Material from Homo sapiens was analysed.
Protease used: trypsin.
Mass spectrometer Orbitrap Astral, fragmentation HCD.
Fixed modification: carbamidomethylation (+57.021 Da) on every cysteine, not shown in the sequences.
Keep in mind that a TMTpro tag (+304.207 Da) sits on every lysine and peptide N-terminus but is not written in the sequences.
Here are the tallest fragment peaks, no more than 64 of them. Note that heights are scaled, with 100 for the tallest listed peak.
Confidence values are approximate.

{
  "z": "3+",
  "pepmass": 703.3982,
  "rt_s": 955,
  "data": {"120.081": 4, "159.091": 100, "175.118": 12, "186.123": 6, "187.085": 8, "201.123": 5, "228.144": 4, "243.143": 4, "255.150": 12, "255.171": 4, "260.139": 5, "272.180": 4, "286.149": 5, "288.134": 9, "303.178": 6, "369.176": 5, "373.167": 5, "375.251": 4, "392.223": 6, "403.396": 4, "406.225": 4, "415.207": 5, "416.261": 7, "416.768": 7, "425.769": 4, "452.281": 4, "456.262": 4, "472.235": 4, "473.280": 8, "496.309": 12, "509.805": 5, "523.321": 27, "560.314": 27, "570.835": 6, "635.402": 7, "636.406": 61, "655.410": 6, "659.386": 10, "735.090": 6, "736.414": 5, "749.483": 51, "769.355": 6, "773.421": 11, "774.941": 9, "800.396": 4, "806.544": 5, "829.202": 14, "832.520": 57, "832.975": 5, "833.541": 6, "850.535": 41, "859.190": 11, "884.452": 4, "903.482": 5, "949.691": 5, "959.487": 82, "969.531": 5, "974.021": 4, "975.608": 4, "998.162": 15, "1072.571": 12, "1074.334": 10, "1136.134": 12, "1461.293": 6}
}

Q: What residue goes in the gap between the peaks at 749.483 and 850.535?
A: The residue matching the gap of 101.052 is threonine (T), residue mass 101.048.

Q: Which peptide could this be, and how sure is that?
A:
1. FALITWIGENVSGLQR (confidence 99%)

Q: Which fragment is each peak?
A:
120.081	immonium F
159.091	immonium W
175.118	y1
260.139	int. TW-CO
286.149	y2-NH3
288.134	int. TW
303.178	y2
416.261	y3
452.281	b1
456.262	y4-NH3
473.280	y4
523.321	b2
560.314	y5
636.406	b3
659.386	y6
749.483	b4
773.421	y7
832.520	b5-H2O
850.535	b5
884.452	y8-H2O
959.487	y9
1072.571	y10

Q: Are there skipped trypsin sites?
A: None were missed.

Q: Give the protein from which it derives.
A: Coactosin-like protein (COTL1, Q14019), residues 76 to 91.

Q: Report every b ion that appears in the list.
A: b1, b2, b3, b4 and b5.

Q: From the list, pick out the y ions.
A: y1, y2, y3, y4, y5, y6, y7, y9 and y10.